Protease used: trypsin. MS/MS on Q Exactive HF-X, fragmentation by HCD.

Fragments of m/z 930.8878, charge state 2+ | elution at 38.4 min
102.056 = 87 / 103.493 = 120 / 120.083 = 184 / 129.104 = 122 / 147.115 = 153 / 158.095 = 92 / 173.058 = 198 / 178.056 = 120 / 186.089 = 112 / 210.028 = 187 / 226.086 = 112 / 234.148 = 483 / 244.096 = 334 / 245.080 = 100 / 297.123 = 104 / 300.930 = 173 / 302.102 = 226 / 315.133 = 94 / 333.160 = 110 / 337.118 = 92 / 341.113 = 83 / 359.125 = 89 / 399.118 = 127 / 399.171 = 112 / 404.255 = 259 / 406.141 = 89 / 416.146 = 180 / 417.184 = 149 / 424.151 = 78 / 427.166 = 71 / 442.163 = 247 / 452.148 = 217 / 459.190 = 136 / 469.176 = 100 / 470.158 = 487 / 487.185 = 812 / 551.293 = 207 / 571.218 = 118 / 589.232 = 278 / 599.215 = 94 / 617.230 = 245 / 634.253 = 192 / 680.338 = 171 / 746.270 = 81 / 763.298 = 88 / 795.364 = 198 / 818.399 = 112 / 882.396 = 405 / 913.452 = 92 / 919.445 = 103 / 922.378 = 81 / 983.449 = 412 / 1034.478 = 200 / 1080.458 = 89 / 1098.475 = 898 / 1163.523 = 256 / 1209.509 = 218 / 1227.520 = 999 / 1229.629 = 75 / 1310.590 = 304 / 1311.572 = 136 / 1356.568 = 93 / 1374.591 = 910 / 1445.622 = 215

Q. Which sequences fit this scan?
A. GDENAFEDTSDEM[Oxidation]GLSK
How sure: 99%

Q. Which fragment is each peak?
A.
- y11, 1227.520
- y12, 1374.591
- y10, 1098.475
- b5, 487.185
- b5-NH3, 470.158
- y2, 234.148
- y9, 983.449
- y8, 882.396
- int. EN, 244.096
- y12-CH4SO, 1310.590
- y4, 404.255
- y11-CH4SO, 1163.523
- b6-NH3, 617.230
- b3, 302.102
- y11-H2O, 1209.509
- y13, 1445.622
- y5, 551.293
- y10-CH4SO, 1034.478
- y7, 795.364
- b2, 173.058
- b6, 634.253
- imm F, 120.083
- b4, 416.146
- y6, 680.338
- y1, 147.115
- a5, 459.190
- b4-NH3, 399.118
- y1-H2O, 129.104
- int. EN-H2O, 226.086
- y8-CH4SO, 818.399
- int. NA, 186.089
- int. NAF, 333.160
- int. ENA-H2O, 297.123
- y9-CH4SO, 919.445
- b5-H2O, 469.176
- int. DE, 245.080
- int. ENA, 315.133
- y12-H2O, 1356.568
- int. NA-CO, 158.095
- y10-H2O, 1080.458
- int. DEN, 359.125
- b7, 763.298
- imm E, 102.056
- int. DEN-H2O, 341.113
- parent-NH3 2+, 922.378
- b7-NH3, 746.270

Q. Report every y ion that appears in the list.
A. y1, y2, y4, y5, y6, y7, y8, y9, y10, y11, y12 and y13.

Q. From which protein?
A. Glutamine synthetase (glnA, A0AB35FXQ4, Leuconostoc gelidum), residues 257 to 273.

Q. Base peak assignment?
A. The identity of the m/z 1227.520 peak is y11: the last 11 residues (EDTSDEMGLSK), charge 1+.

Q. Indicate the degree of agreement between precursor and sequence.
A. Error in ppm: +13.1 (calculated m/z 930.8756).